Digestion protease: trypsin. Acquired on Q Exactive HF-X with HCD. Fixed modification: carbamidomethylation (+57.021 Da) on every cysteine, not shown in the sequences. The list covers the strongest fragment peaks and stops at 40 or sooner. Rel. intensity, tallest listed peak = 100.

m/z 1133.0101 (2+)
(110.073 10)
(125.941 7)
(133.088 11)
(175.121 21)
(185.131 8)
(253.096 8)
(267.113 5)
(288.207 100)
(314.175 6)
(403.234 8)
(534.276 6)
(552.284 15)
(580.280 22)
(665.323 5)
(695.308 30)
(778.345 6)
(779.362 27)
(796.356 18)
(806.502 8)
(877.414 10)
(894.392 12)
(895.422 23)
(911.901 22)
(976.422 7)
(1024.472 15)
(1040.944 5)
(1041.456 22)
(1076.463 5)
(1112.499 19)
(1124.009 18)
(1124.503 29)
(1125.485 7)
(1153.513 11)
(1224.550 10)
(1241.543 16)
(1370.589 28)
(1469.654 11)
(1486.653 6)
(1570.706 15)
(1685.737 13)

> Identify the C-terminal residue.
Arginine, symbol R.

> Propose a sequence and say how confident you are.
LAEEHDTVEEAFDNMMDIR (99%)

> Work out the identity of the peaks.
H immonium 110.073 | y1 175.121 | b2 185.131 | int. HD 253.096 | int. EH 267.113 | y2 288.207 | b3 314.175 | y3 403.234 | y4 534.276 | a5 552.284 | b5 580.280 | y5 665.323 | b6 695.308 | b7-18 778.345 | y6 779.362 | b7 796.356 | b8-18 877.414 | y7 894.392 | b8 895.422 | y15^2+ 911.901 | y16^2+ 976.422 | b9 1024.472 | y17^2+ 1040.944 | y8 1041.456 | y18^2+ 1076.463 | y9 1112.499 | p-18^2+ 1124.009 | p-17^2+ 1124.503 | b10 1153.513 | b11 1224.550 | y10 1241.543 | y11 1370.589 | y12 1469.654 | b13 1486.653 | y13 1570.706 | y14 1685.737

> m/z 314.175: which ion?
That's b3 at m/z 314.175, in other words the first 3 residues (LAE), charge 1+.